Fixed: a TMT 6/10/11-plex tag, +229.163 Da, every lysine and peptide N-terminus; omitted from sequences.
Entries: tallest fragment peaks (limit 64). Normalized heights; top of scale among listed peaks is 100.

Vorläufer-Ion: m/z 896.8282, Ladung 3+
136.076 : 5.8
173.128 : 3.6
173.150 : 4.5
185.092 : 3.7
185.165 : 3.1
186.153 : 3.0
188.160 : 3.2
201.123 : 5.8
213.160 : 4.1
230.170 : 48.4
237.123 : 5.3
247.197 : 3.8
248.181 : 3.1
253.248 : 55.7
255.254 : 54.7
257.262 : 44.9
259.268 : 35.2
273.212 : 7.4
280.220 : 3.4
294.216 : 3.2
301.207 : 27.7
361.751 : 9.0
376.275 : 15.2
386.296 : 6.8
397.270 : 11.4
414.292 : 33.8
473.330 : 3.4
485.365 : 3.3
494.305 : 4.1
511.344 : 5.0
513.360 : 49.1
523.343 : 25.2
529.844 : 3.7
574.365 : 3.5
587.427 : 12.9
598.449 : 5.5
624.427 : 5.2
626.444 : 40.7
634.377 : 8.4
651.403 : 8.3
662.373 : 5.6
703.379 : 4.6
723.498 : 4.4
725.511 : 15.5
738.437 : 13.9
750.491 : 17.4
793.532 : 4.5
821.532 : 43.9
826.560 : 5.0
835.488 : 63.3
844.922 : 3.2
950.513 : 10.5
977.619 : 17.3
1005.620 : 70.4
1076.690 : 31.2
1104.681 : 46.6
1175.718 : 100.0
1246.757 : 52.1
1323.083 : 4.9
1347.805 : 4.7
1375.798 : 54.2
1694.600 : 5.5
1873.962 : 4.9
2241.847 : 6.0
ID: KYAPSVAAEVTYDPSQFK [90%]
Modifications: only the fixed ones
Formula: C116[13C]12H197N24[15N]3O35
Protein match: SOUL heme-binding family protein (KIW84_076631, A0A9D4VYD1)
Species: Pisum sativum
Order not fixed by the main ion series: P4-S5, V10-Y12
Labelled peaks: 1175.718 -> b7 | 1005.620 -> b5 | 835.488 -> y5 | 1375.798 -> b9 | 1246.757 -> b8 | 230.170 -> cleaved tag | 1104.681 -> b6 | 821.532 -> b3 | 1076.690 -> a6 | 523.343 -> y2 | 750.491 -> b2 | 977.619 -> a5 | 376.275 -> y1 | 738.437 -> y4 | 587.427 -> b1 | 950.513 -> y6 | 634.377 -> y3-NH3 | 651.403 -> y3 | 201.123 -> internal-VT | 136.076 -> imm(Y) | 1347.805 -> a9 | 793.532 -> a3 | 494.305 -> b5-H2O^2 | 185.092 -> internal-PS | 173.128 -> internal-VT-CO | 294.216 -> b1^2

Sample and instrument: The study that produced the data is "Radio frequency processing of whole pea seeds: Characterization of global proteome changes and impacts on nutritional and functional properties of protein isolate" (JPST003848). The sample was taken from Lathyrus oleraceus subsp. oleraceus. The sample: material: seed protein isolate. Proteins were proteolysed with trypsin. MS/MS acquired on Q Exactive.